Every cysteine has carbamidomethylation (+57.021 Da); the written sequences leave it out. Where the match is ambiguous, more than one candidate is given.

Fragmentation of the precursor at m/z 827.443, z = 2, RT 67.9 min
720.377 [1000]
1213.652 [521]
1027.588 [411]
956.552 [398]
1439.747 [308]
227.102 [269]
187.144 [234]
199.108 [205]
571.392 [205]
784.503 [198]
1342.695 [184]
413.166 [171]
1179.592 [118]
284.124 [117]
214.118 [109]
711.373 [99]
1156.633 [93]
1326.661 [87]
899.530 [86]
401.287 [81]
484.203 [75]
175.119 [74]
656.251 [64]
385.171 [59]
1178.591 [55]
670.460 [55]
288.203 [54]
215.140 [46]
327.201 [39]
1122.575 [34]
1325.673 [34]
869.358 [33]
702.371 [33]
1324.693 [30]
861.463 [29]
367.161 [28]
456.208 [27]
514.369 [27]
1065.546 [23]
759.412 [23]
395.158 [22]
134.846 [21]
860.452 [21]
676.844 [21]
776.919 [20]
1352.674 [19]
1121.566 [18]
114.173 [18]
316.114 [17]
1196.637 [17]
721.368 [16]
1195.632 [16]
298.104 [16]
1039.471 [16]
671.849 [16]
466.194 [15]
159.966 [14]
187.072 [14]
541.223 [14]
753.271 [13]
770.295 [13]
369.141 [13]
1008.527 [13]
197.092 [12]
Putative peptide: TLPEGEAGDNVGLLLR
P(correct): 0.99
Alternative assignments: none close
Monoisotopic mass: 1652.8733 Da
Intensity explained: 83%
Cleavages seen: 15 of 15
Protein: Elongation factor Tu (tuf, D8DU25)
Organism: Segatella baroniae
Observed mass: 1652.871 Da
Peak identities: 175.119 [y1]; 187.072 [int(EG)]; 187.144 [a2]; 199.108 [int(PE-CO)]; 215.140 [b2]; 227.102 [int(PE)]; 284.124 [int(PEG)]; 288.203 [y2]; 298.104 [int(EGE-H2O)]; 316.114 [int(EGE)]; 401.287 [y3]; 413.166 [int(PEGE)]; 484.203 [int(PEGEA)]; 514.369 [y4]; 541.223 [int(PEGEAG)]; 571.392 [y5]; 670.460 [y6]; 671.849 [y13^2]; 711.373 [y14-H2O^2]; 720.377 [y14^2]; 776.919 [y15^2]; 784.503 [y7]; 899.530 [y8]; 956.552 [y9]; 1027.588 [y10]; 1156.633 [y11]; 1195.632 [y12-H2O]; 1196.637 [y12-H2O isotope]; 1213.652 [y12]; 1324.693 [y13-H2O]; 1325.673 [y13-NH3]; 1342.695 [y13]; 1439.747 [y14]
Looks chimeric with: VNIFGGGFTGQSQALR/2 at m/z 826.43, with 214.118 [b2]; 327.201 [b3]; 759.412 [y7]; 860.452 [y8]; 1121.566 [y11]; 1178.591 [y12]

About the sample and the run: Material from Segatella baroniae B14 was analysed. Sample details: strain: B14; material: cells; medium: M2-B. Enzyme: trypsin. Measured on Q Exactive HF (HCD).